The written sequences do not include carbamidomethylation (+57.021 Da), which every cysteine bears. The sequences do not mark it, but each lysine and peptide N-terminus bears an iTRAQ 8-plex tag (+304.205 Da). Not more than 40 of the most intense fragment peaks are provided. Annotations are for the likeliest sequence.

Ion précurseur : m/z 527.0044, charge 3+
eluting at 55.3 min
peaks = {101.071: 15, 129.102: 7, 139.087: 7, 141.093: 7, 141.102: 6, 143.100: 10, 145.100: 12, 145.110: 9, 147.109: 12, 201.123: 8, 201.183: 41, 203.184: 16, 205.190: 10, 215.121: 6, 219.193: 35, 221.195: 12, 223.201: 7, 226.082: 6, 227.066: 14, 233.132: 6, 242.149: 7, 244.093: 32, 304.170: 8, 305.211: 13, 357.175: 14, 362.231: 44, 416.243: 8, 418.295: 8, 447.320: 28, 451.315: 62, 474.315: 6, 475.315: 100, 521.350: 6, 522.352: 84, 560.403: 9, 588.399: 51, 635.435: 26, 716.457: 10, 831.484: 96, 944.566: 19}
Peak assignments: {"101.071": "immonium Q", "242.149": "int. IQ", "244.093": "int. QD", "305.211": "cleaved tag", "357.175": "int. IQD", "362.231": "b1", "447.320": "a2", "451.315": "y1", "475.315": "b2", "522.352": "y2", "560.403": "a3", "588.399": "b3", "635.435": "y3", "716.457": "b4", "831.484": "b5", "944.566": "b6"}
Match: GLIQDLIAK
Est. probability: 0.99
PTMs: only the fixed ones | Precursor error: -3.3 ppm | Matched intensity: 70% | Bonds covered: 8 of 8 | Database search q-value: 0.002 | Neutral mass: 1577.991 Da | Order not fixed by the main ion series: none

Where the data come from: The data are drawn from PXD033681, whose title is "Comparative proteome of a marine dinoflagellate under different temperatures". Sample from Prorocentrum donghaiense. Conditions of this sample: material: cells; medium: K medium in filtered seawater (30 psu); itraq mix: 19, 22, 25 and 28 °C, two biological replicates each. Digestion was done with trypsin. The fragmentation method was HCD, and the measurements were made on Q Exactive.